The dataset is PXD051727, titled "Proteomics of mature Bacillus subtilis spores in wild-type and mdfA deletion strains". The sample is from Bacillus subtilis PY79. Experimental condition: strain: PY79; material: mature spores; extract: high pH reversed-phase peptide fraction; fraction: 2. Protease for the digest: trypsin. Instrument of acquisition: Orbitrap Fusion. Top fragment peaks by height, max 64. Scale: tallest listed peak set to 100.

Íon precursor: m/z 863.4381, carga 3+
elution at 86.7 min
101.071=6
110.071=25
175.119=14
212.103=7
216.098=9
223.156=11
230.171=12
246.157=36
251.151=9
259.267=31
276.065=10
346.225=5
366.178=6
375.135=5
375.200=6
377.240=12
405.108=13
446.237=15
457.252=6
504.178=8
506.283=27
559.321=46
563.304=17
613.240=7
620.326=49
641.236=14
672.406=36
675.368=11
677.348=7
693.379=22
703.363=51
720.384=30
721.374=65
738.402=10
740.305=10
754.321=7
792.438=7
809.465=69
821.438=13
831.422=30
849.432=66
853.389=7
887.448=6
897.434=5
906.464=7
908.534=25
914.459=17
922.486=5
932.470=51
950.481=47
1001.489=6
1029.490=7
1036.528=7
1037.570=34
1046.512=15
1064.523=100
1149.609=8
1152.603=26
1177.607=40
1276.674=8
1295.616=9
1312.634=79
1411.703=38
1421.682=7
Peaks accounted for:
- 175.119: y1 +R
- 246.157: y2 +A
- 375.200: y3 +E
- 446.237: y4 +A
- 559.321: y5 +L
- 672.406: y6 +I
- 809.465: y7 +H
- 908.534: y8 +V
- 1037.570: y9 +E
- 1152.603: y10 +D
- 1312.634: y11 +C(cam)
- 1411.703: y12 +V
- 377.240: b1 +(tmt)-F
- 506.283: b2 +E
- 563.304: b3 +G
- 620.326: b4 +G
- 721.374: b5 +T
- 849.432: b6 +Q
- 950.481: b7 +T
- 1064.523: b8 +N
- 1177.607: b9 +I
- 1276.674: b10 +V
- 792.438: y7-NH3
- 1295.616: y11-NH3
- 703.363: b5-H2O
- 831.422: b6-H2O
- 932.470: b7-H2O
- 1046.512: b8-H2O
- 693.379: a5
- 821.438: a6
- 922.486: a7
- 1036.528: a8
- 1149.609: a9
- 216.098: internal TN
- 223.156: internal HI-CO
- 251.151: internal HI
- 276.065: internal C(cam)D
- 366.178: internal EVH
- 375.135: internal VC(cam)D
- 405.108: internal C(cam)DE
- 504.178: internal VC(cam)DE
- 101.071: imm. Q
- 110.071: imm. H
- 230.171: whole tag
Candidate peptides:
  (tmt)-FEGGTQTNIVC(cam)DEVHILAEAR - 0.99
Chemical formula: C108[13C]4H179N30[15N]O37S
Calculated mass: 2587.2903 Da
Precursor mass error: +0.8 ppm
Explained intensity: 85%
Bonds covered: 20 of 20
Observed mass: 2587.292 Da